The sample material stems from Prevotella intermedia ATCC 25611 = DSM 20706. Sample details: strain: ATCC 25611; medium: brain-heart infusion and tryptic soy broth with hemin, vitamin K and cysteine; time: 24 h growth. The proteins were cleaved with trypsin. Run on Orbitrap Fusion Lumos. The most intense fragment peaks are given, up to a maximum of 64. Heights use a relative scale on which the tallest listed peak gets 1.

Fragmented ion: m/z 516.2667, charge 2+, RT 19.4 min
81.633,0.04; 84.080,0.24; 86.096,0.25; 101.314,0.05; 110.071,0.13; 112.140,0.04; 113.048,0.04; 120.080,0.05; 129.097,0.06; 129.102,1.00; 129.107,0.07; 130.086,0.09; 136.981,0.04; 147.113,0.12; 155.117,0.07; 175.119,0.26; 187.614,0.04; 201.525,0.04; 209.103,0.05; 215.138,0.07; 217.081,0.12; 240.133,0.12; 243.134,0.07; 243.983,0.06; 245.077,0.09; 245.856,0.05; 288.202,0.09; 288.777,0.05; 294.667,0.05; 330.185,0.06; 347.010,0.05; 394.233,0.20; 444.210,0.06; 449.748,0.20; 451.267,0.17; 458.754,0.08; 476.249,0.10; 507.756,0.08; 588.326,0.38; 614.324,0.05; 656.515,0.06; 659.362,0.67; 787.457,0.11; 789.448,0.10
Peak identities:
175.119: y1+ +R
288.202: y2+ +L
451.267: y3+ +Y
588.326: y4+ +H
294.667: y4++
659.362: y5+ +A
330.185: y5++
787.457: y6+ +K
394.233: y6++
458.754: y7++ +E
245.077: b2+ +DE
444.210: b4+ +KA
449.748: y7-H2O++
217.081: a2+
507.756: p-NH3++
209.103: internal-AH
84.080: K-NH3 immonium
86.096: L/I immonium
110.071: H immonium
Assignment: DEKAHYLR
Estimated confidence: confident, 99%
Also possible: none found
Modifications: none; Calculated monoisotopic mass: 1030.5196 Da; Cleavages seen: 7 of 7; Neutral mass: 1030.519 Da; Residues whose order the peaks leave open: none